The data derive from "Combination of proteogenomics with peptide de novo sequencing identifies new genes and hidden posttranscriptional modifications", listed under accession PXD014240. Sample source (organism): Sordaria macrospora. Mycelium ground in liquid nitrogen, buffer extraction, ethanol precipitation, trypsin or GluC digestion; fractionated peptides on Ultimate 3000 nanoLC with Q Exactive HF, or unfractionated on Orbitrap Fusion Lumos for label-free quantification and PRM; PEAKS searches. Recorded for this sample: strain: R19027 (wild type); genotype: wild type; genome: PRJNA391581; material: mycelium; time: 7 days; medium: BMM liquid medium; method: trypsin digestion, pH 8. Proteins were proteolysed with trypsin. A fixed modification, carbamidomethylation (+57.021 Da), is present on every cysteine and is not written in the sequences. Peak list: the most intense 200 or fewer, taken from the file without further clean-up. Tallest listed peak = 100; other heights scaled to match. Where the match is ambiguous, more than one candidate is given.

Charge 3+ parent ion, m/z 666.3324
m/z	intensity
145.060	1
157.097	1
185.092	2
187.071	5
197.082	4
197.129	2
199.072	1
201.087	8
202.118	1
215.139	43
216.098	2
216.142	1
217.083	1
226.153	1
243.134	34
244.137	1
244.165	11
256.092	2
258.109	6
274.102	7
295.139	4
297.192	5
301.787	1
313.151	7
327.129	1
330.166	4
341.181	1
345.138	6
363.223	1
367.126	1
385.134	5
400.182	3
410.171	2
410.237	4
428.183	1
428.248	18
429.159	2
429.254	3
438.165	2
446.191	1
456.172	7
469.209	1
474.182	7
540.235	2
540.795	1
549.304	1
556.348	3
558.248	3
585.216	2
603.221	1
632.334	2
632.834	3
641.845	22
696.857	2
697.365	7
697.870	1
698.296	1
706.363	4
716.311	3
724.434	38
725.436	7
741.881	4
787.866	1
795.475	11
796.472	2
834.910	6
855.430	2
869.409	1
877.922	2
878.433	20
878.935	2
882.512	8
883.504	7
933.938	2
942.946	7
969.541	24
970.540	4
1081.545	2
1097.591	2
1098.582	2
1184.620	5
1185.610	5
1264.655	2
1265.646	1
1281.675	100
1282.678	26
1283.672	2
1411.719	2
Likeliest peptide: IESGEAEPSQSSAPAKPSPK
Reliability: 0.99
Chemical formula: C84H137N23O33 | Theoretical neutral mass: 1995.9749 Da | Precursor mass error: +0.2 ppm | Bond coverage: 12 of 19 | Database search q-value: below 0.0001 | Protein: Transcriptional regulator (SMACR_06033, A0A8S8ZFV7) | Protein's organism: Sordaria macrospora | Residues whose order the peaks leave open: I1-E2, G4-E7, P14-A15, P17-S18, P19-K20
Ion assignments:
internal SG 145.060
y3-H2O²⁺ 157.097
internal PS 185.092
internal GE 187.071
internal ES-H2O 199.072
internal EA 201.087
a2 215.139
internal SQ 216.098
a2 M+1 216.142
internal ES 217.083
y2-H2O 226.153
b2 243.134
b2 M+1 244.137
y2 244.165
internal ESG-H2O 256.092
internal GEA 258.109
internal ESG 274.102
internal PSQ-H2O 295.139
internal PAK 297.192
internal PSQ 313.151
b3 330.166
internal SGEA 345.138
internal PSQS 400.182
y4-H2O 410.237
y4 428.248
y4 M+1 429.254
y11-NH3²⁺ 540.795
y11²⁺ 549.304
y5 556.348
internal PSQSSA 558.248
y13-H2O²⁺ 632.334
y13-NH3²⁺ 632.834
y14-H2O²⁺ 696.857
y14-NH3²⁺ 697.365
y14-NH3²⁺ M+1 697.870
b7-H2O 698.296
b7 716.311
y7 724.434
y7 M+1 725.436
y8 795.475
y8 M+1 796.472
y18-NH3²⁺ 869.409
y18²⁺ 877.922
y9 882.512
y19-NH3²⁺ 933.938
y10 969.541
y10 M+1 970.540
y11 1097.591
y12 1184.620
y13-NH3 1264.655
y13 1281.675
y13 M+1 1282.678
y13 M+2 1283.672